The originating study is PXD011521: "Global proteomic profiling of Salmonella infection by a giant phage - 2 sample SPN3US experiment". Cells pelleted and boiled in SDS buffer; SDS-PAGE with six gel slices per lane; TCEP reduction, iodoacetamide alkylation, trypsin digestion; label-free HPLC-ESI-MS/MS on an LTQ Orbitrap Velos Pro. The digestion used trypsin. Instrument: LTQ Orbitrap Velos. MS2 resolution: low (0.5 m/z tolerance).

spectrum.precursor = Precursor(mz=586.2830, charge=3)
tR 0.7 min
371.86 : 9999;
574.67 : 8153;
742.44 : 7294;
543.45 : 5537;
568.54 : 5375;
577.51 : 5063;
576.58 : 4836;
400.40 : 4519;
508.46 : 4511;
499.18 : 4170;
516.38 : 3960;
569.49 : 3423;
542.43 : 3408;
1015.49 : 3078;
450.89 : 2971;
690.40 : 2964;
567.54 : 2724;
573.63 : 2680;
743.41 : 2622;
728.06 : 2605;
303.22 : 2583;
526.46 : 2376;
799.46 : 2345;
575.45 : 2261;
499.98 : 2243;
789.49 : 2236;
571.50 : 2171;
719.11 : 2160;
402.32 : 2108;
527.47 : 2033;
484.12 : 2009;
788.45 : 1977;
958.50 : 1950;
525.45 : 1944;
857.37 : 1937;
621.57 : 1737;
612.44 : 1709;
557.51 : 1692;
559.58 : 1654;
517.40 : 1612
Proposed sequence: KPLWC(cam)GDTGPENVQR
Match probability: 99%
Modifications: carbamidomethylation on C5
Monoisotopic mass: 1755.8363 Da
Explained intensity: 45%
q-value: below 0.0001
Measured neutral mass: 1755.827 Da
Annotation: 371.86 b6++ or y6++ | 742.44 y6 or b6 | 400.40 y7++ | 508.46 y9++ or b9++ | 516.38 y4 | 1015.49 y9 or b9 | 450.89 y8++ | 728.06 b13++ | 303.22 y2 | 799.46 y7 | 719.11 b13-H2O++ | 402.32 y3 | 958.50 b8 | 525.45 b4 | 857.37 b7 | 621.57 b11++ | 612.44 b11-H2O++ | 517.40 y4 isotope